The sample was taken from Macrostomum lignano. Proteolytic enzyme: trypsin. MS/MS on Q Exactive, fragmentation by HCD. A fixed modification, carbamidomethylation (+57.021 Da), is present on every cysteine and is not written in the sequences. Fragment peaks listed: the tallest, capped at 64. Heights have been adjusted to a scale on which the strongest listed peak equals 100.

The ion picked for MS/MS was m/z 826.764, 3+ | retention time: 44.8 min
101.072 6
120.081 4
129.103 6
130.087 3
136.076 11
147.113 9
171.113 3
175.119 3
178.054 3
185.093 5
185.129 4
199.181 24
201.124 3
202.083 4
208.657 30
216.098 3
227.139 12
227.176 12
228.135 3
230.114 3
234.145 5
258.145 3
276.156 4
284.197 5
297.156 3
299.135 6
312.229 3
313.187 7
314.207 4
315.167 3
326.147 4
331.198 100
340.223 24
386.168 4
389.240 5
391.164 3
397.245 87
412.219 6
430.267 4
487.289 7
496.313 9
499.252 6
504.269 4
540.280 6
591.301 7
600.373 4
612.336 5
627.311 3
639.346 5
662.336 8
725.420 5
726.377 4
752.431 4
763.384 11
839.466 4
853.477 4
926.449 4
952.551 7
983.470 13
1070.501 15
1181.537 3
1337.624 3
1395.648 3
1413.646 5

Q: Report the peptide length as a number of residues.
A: The peptide has 24 residues.

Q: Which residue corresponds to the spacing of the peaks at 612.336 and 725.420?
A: Difference 113.084, in line with leucine or isoleucine (L/I) (residue mass 113.084).

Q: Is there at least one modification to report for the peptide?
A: None to report.

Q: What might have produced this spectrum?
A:
1. IISPSNIQVIGGTQSGYTASDLEK (99%)

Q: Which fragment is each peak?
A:
- imm. Q, 101.072
- y1-H2O, 129.103
- y1-NH3, 130.087
- imm. Y, 136.076
- y1, 147.113
- a2, 199.181
- int. GGT, 216.098
- b2, 227.176
- int. IGG, 228.135
- y2-H2O, 258.145
- y2, 276.156
- int. SNI-H2O, 297.156
- int. PSN, 299.135
- b3, 314.207
- int. SNI, 315.167
- int. SPSN, 386.168
- y3, 389.240
- int. PSNI, 412.219
- y4, 504.269
- int. PSNIQ, 540.280
- y5, 591.301
- b6, 612.336
- int. PSNIQV, 639.346
- y6, 662.336
- b7, 725.420
- y7, 763.384
- b8, 853.477
- y8, 926.449
- b9, 952.551
- y9, 983.470
- y10, 1070.501
- y11-NH3, 1181.537
- y14-H2O, 1395.648
- y14, 1413.646

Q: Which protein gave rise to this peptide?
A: SCO-spondin (BOX15_Mlig000138g1, A0A267FNX5), residues 2590 to 2613; number of other genes with the same peptide: 3.

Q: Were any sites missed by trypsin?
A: The peptide contains none.

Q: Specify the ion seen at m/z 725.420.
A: m/z 725.420, ion b7, the first 7 residues (IISPSNI), charge 1+.

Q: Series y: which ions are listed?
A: y1, y2, y3, y4, y5, y6, y7, y8, y9, y10 and y14.